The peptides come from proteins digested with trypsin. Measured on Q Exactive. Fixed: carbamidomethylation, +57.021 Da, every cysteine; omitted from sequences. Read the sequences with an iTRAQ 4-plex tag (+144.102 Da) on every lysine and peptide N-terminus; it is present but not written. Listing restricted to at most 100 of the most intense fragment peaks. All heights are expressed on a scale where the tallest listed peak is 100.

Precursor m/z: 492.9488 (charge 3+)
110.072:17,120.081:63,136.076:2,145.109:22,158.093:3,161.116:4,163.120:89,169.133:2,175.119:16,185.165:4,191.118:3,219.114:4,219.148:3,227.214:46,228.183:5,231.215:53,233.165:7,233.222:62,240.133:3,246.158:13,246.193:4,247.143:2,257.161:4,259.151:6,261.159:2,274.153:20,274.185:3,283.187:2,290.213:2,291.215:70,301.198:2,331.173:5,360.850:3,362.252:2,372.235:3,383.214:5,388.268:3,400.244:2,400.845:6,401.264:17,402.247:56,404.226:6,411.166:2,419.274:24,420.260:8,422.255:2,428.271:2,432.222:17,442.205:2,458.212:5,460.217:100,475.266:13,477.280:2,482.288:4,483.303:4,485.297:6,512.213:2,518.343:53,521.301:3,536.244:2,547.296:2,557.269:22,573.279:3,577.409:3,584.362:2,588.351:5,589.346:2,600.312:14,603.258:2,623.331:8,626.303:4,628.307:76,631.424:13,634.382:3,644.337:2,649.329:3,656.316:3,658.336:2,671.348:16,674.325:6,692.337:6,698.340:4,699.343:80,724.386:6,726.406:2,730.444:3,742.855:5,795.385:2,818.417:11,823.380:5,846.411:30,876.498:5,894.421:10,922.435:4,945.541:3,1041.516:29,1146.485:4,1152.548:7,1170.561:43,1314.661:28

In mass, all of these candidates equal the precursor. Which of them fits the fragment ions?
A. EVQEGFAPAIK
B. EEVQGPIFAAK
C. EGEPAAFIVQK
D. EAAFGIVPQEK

C (EGEPAAFIVQK).

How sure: secure
Assignments:
- immonium F, 120.08
- cleaved tag, 145.11
- int. AF-CO, 191.12
- int. AF, 219.11
- int. FI-CO, 233.17
- int. PAA, 240.13
- a1, 246.16
- int. FI, 261.16
- b1, 274.15
- y1-NH3, 274.19
- y1, 291.22
- b2, 331.17
- y2-H2O, 401.26
- y2-NH3, 402.25
- y2, 419.27
- a3, 432.22
- b3-H2O, 442.21
- b3, 460.22
- y3, 518.34
- b4, 557.27
- a5, 600.31
- b5, 628.31
- y4, 631.42
- a6, 671.35
- b6, 699.34
- a7, 818.42
- b7, 846.41